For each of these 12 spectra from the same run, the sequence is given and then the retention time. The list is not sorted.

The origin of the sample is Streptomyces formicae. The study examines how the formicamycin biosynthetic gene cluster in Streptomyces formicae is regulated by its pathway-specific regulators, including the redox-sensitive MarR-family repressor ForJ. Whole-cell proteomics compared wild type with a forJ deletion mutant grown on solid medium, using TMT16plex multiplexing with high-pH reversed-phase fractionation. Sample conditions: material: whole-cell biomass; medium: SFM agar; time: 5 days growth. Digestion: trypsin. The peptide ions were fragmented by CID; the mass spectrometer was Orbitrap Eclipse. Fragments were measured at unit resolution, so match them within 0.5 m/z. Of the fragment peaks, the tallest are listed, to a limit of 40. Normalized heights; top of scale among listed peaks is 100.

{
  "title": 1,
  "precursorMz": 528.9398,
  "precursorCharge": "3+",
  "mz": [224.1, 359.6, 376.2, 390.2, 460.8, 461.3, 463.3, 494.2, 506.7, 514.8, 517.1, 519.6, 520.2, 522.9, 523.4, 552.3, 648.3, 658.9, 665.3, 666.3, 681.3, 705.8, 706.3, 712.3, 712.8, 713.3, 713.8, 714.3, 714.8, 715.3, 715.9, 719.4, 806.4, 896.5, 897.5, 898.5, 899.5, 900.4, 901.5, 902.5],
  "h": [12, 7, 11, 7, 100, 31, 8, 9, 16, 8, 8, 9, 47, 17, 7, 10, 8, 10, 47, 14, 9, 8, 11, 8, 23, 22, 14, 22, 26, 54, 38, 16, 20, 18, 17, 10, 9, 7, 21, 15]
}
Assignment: [+304.2071]-RQESDQFGTGR 0.99
Peak labels: 390.2 [y4]; 665.3 [y6]; 461.3 [b1]; 359.6 [b3^2+]; 460.8 [b5^2+]; 706.3 [b10^2+]; 522.9 [precursor-18^3+]; 666.3 [y6 isotope]
Eluted at 33.3 min

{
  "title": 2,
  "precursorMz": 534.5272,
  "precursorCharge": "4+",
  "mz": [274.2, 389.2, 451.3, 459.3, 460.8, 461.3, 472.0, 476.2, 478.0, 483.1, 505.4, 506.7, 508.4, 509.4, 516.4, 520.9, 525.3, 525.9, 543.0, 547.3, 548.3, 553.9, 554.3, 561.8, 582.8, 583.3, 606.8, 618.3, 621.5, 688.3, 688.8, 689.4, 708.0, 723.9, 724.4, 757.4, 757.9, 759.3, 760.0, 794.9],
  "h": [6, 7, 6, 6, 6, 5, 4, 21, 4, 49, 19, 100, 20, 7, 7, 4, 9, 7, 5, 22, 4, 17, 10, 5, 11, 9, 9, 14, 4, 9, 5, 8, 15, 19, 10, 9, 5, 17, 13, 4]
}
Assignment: [+304.2071]-HDPWSTLAYAAAASDVR 0.99
Peak labels: 274.2 [y2]; 389.2 [y3]; 476.2 [y4]; 547.3 [y5]; 618.3 [y6]; 554.3 [y11^2+]; 606.8 [b8^2+]; 688.3 [b9^2+]; 723.9 [b10^2+]; 759.3 [b11^2+]; 794.9 [b12^2+]; 459.3 [y4-17]; 548.3 [y5 isotope]
Eluted at 82.0 min

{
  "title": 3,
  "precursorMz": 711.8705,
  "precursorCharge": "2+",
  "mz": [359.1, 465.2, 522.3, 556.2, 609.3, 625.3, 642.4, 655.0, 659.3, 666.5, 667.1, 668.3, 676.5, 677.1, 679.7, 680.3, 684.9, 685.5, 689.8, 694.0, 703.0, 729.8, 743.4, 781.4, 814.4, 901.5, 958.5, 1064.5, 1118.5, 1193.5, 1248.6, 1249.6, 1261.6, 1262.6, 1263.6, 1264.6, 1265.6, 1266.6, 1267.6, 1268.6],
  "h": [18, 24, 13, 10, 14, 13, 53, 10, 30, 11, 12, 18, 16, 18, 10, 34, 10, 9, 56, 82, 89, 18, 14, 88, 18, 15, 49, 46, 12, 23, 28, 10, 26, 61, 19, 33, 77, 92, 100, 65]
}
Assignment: [+304.2071]-C[+57.0215]GSATPGELAR 0.99
Peak labels: 359.1 [y3]; 642.4 [y6]; 743.4 [y7]; 814.4 [y8]; 901.5 [y9]; 958.5 [y10]; 465.2 [b1]; 522.3 [b2]; 609.3 [b3]; 680.3 [b4]; 781.4 [b5]; 1064.5 [b8]; 1248.6 [b10]; 625.3 [y6-17]; 703.0 [precursor-18^2+]; 1249.6 [b10 isotope]
Eluted at 44.1 min

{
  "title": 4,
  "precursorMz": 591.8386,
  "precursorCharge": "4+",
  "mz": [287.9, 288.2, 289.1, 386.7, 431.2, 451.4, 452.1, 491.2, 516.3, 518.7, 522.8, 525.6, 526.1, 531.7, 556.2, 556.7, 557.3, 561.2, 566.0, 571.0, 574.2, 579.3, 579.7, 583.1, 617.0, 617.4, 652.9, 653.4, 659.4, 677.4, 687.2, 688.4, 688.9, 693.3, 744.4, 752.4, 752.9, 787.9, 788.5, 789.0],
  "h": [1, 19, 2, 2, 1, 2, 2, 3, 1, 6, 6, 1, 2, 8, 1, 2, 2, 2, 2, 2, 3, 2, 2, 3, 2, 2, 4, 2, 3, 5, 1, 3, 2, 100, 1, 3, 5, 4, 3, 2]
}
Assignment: [+304.2071]-DAVSLAQAHRPDVALLDIR 0.99
Peak labels: 288.2 [y2]; 652.9 [y11^2+]; 688.4 [y12^2+]; 752.4 [y13^2+]; 787.9 [y14^2+]; 491.2 [b2]; 693.3 [b17^3+]; 659.4 [b4-18]
Eluted at 75.1 min

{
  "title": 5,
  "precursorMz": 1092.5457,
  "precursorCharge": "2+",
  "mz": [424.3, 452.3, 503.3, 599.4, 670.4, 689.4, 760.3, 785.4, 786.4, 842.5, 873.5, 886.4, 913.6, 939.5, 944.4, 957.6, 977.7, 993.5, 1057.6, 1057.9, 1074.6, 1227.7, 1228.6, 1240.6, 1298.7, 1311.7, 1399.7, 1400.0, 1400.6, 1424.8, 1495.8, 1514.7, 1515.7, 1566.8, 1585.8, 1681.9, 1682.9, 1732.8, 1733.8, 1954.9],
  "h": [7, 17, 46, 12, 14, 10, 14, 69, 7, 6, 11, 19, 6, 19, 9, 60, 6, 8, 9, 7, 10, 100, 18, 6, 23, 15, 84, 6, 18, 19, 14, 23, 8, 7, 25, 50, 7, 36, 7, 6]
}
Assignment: [+304.2071]-FFADTAPWALAADC[+57.0215]PAR 0.99
Peak labels: 503.3 [y4]; 689.4 [y6]; 760.3 [y7]; 873.5 [y8]; 944.4 [y9]; 1227.7 [y11]; 1298.7 [y12]; 1399.7 [y13]; 1514.7 [y14]; 1585.8 [y15]; 1732.8 [y16]; 452.3 [b1]; 599.4 [b2]; 670.4 [b3]; 785.4 [b4]; 886.4 [b5]; 957.6 [b6]; 1240.6 [b8]; 1311.7 [b9]; 1424.8 [b10]; 1495.8 [b11]; 1566.8 [b12]; 1681.9 [b13]; 939.5 [b6-18]; 424.3 [a1]; 786.4 [b4 isotope]; 1228.6 [y11 isotope]; 1515.7 [y14 isotope]; 1682.9 [b13 isotope]; 1733.8 [y16 isotope]
Eluted at 96.2 min

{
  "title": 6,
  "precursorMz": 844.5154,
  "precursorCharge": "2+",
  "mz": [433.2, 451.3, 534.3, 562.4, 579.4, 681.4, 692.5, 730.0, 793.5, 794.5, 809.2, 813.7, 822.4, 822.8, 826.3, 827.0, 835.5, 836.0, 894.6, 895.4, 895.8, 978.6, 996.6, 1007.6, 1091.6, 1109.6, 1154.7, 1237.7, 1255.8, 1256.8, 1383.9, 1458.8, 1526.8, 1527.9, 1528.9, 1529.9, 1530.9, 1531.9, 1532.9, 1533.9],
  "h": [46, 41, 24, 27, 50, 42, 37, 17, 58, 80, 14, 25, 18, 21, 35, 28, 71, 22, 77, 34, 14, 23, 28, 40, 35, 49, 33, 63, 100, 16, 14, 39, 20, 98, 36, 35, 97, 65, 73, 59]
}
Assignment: [+304.2071]-QTFLTTLQK[+304.2071] 0.99
Peak labels: 451.3 [y1]; 579.4 [y2]; 692.5 [y3]; 793.5 [y4]; 894.6 [y5]; 1007.6 [y6]; 1154.7 [y7]; 1255.8 [y8]; 433.2 [b1]; 534.3 [b2]; 681.4 [b3]; 794.5 [b4]; 996.6 [b6]; 1109.6 [b7]; 1237.7 [b8]; 562.4 [y2-17]; 978.6 [b6-18]; 835.5 [precursor-18^2+]; 895.4 [y5 isotope]; 1256.8 [y8 isotope]
Eluted at 76.1 min

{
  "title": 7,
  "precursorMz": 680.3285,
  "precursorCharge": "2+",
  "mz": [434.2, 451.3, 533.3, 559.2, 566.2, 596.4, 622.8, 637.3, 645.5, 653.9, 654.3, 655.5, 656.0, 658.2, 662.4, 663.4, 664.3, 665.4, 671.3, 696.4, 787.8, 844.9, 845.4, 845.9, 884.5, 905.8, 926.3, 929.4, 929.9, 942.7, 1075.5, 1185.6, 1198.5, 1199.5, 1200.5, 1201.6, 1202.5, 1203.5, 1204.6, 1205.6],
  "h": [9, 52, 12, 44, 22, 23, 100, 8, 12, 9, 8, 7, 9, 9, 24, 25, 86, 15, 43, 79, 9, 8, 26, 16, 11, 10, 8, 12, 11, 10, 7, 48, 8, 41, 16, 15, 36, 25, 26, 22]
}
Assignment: [+304.2071]-EFDTSWDR 0.95
Peak labels: 664.3 [y5]; 926.3 [y7]; 434.2 [b1]; 696.4 [b3]; 884.5 [b5]; 1185.6 [b7]; 671.3 [precursor-18^2+]; 665.4 [y5 isotope]
Eluted at 62.2 min

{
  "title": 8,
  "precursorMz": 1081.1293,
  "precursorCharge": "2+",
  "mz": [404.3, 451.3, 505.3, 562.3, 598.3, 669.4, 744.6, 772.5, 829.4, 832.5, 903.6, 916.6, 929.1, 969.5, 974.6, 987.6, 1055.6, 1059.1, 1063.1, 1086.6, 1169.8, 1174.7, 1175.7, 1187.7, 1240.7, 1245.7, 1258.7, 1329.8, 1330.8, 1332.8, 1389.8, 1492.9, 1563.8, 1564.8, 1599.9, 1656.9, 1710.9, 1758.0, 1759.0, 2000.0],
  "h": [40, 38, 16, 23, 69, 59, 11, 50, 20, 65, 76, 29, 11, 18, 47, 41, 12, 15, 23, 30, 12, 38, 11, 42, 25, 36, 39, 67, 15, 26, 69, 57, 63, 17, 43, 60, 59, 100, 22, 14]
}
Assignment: [+304.2071]-VTGPLGSAVTAAYAFK[+304.2071] 0.99
Peak labels: 451.3 [y1]; 598.3 [y2]; 669.4 [y3]; 832.5 [y4]; 903.6 [y5]; 974.6 [y6]; 1174.7 [y8]; 1245.7 [y9]; 1332.8 [y10]; 1389.8 [y11]; 1599.9 [y13]; 1656.9 [y14]; 1758.0 [y15]; 404.3 [b1]; 505.3 [b2]; 562.3 [b3]; 772.5 [b5]; 916.6 [b7]; 987.6 [b8]; 1086.6 [b9]; 1187.7 [b10]; 1258.7 [b11]; 1329.8 [b12]; 1492.9 [b13]; 1563.8 [b14]; 1710.9 [b15]; 969.5 [b8-18]; 1169.8 [b10-18]; 1240.7 [b11-18]; 744.6 [a5]; 829.4 [b6 or y14^2+]; 1175.7 [y8 isotope]; 1330.8 [b12 isotope]; 1564.8 [b14 isotope]; 1759.0 [y15 isotope]
Eluted at 92.4 min

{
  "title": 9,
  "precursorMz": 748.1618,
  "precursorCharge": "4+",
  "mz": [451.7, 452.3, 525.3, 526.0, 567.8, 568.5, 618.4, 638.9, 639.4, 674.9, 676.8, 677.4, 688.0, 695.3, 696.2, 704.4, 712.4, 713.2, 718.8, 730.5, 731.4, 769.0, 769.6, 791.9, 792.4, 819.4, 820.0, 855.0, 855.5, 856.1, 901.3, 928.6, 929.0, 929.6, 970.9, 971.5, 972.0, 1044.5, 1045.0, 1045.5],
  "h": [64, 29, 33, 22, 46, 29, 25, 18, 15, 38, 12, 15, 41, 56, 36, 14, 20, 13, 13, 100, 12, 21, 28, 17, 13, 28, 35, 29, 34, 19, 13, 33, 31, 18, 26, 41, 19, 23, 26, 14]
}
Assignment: [+304.2071]-AEISADNEFATFINLFPTK[+304.2071]PR 0.99
Peak labels: 704.4 [y3]; 525.3 [y6^2+]; 638.9 [y8^2+]; 769.0 [y10^2+]; 820.0 [y11^2+]; 855.5 [y12^2+]; 928.6 [y13^2+]; 618.4 [b3]; 676.8 [b10^2+]; 971.5 [b15^2+]; 1045.0 [b16^2+]; 791.9 [b12-18^2+ or y18^3+]
Eluted at 102.0 min

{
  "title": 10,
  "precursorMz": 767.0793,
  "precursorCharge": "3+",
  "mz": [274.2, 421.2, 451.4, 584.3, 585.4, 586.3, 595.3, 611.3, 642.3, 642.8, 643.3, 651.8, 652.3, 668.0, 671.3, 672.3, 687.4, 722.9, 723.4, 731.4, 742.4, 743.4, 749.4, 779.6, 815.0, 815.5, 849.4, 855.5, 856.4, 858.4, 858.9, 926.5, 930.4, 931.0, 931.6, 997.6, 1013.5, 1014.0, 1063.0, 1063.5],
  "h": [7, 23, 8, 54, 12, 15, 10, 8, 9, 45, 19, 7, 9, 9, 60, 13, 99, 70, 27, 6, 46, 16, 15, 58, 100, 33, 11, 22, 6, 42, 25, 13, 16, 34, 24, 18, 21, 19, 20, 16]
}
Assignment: [+304.2071]-DADPAGVSATLAALASYFVR 0.99
Peak labels: 274.2 [y2]; 421.2 [y3]; 584.3 [y4]; 671.3 [y5]; 742.4 [y6]; 855.5 [y7]; 926.5 [y8]; 997.6 [y9]; 642.3 [y12^2+]; 930.4 [b7]; 595.3 [b10^2+]; 652.3 [b11^2+]; 687.4 [b12^2+]; 722.9 [b13^2+]; 779.6 [b14^2+]; 815.0 [b15^2+]; 858.4 [b16^2+]; 1013.5 [b18^2+]; 1063.0 [b19^2+]; 586.3 [b10-18^2+]; 642.8 [b11-18^2+]; 849.4 [b16-18^2+]; 931.0 [b17-18^2+]; 585.4 [y4 isotope]; 672.3 [y5 isotope]; 743.4 [y6 isotope]; 856.4 [y7 isotope]
Eluted at 114.2 min

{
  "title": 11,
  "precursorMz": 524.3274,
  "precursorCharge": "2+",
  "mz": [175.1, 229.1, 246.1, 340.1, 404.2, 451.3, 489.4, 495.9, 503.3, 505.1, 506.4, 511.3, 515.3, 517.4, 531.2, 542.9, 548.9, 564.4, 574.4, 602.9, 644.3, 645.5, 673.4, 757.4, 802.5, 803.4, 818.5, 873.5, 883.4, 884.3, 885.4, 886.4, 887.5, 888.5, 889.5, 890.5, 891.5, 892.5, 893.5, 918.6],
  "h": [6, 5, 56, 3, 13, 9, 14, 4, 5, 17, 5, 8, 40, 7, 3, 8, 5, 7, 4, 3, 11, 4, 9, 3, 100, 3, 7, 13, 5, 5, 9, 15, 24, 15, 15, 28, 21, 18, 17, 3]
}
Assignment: [+304.2071]-VIGVEAR 0.98
Peak labels: 175.1 [y1]; 246.1 [y2]; 531.2 [y5]; 644.3 [y6]; 404.2 [b1]; 517.4 [b2]; 574.4 [b3]; 673.4 [b4]; 802.5 [b5]; 873.5 [b6]; 229.1 [y2-17]; 489.4 [a2]; 515.3 [precursor-18^2+]; 803.4 [b5 isotope]
Eluted at 54.4 min

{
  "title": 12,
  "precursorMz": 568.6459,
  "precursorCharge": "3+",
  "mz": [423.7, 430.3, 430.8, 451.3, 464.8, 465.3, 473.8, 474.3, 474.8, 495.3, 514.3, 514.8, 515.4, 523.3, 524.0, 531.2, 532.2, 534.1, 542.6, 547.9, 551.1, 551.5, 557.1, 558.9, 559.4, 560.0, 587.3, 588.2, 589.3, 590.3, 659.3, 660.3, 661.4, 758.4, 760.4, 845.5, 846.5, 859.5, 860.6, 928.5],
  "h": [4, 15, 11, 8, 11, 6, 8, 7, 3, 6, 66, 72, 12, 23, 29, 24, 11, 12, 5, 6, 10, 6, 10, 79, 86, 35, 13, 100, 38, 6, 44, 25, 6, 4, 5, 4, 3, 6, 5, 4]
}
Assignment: [+304.2071]-IEGVGVSVAGPDGSR 0.99
Peak labels: 531.2 [y5]; 588.2 [y6]; 659.3 [y7]; 758.4 [y8]; 845.5 [y9]; 551.1 [y12^2+]; 760.4 [b5]; 859.5 [b6]; 430.3 [b6^2+]; 473.8 [b7^2+]; 523.3 [b8^2+]; 558.9 [b9^2+]; 587.3 [b10^2+]; 928.5 [b7-18]; 514.3 [b8-18^2+ or y5-17]; 532.2 [y5 isotope]; 589.3 [y6 isotope]
Eluted at 64.5 min